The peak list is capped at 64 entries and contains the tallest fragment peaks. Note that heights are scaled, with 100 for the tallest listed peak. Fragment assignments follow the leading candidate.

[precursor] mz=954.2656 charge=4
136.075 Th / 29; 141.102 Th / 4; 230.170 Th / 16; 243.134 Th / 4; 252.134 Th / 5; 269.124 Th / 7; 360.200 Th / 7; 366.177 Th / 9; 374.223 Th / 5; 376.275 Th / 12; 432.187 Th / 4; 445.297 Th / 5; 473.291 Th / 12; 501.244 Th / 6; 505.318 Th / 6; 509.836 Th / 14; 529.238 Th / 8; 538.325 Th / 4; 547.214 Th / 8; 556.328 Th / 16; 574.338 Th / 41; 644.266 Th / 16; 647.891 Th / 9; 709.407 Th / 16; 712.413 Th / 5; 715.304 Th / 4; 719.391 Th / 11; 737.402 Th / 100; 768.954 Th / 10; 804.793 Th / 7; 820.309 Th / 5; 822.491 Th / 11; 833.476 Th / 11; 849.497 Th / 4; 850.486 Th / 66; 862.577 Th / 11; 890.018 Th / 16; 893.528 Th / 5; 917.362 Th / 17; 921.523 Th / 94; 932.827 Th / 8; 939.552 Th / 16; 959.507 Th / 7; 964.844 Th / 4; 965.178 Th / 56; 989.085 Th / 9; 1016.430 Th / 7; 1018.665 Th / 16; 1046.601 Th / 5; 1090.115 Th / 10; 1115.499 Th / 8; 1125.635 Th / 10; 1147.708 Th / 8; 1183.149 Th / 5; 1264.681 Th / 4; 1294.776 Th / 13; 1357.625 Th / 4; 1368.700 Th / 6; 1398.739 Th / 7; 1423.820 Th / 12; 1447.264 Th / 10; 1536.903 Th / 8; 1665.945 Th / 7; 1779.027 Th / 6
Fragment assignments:
376.275: y1 +K(tmt)
505.318: y2 +E
862.577: y3 +K(tmt)
1018.665: y5 +GV
509.836: y5++
1147.708: y6 +E
1294.776: y7 +F
647.891: y7++
1423.820: y8 +E
712.413: y8++
1536.903: y9 +L
768.954: y9++
1665.945: y10 +E
833.476: y10++
1779.027: y11 +L
890.018: y11++
939.552: y12++ +V
989.085: y13++ +V
1046.601: y14++ +D
1090.115: y15++ +S
1125.635: y16++ +A
1183.149: y17++ +D
1264.681: y18++ +Y
1398.739: y21++ +PGN
932.827: y21+++
1447.264: y22++ +P
965.178: y22+++
374.223: b2 +(tmt)-GS
473.291: b3 +V
574.338: b4 +T
737.402: b5 +Y
850.486: b6 +I
921.523: b7 +A
556.328: b4-H2O
719.391: b5-H2O
445.297: a3
709.407: a5
822.491: a6
893.528: a7
243.134: int. LE
252.134: int. PPG
269.124: int. PGN
366.177: int. PPGN
432.187: int. PGNY
529.238: int. PPGNY
547.214: int. PGNYD
644.266: int. PPGNYD
136.075: imm(Y)
230.170: cleaved tag
Candidate sequences:
1) (tmt)-GSVTYIAPPGNYDASDVVLELEFEGVK(tmt)EK(tmt), probability 99%
Elemental formula: C165[13C]12H276N35[15N]3O54 | Monoisotopic mass: 3813.0333 Da | Bond coverage: 24 of 28 | Measured neutral mass: 3813.033 Da | Residues the ladder does not order: G1-S2, P9-N11, G25-V26

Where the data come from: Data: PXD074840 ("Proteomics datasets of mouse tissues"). Material from Mus musculus was analysed. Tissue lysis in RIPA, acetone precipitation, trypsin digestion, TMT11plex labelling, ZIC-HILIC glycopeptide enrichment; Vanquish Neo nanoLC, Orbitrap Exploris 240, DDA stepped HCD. Recorded for this sample: strain: C57BL/6N; sex: male and female mixed in TMT set. The digestion used trypsin. Which instrument and fragmentation? Orbitrap Exploris 240 and HCD.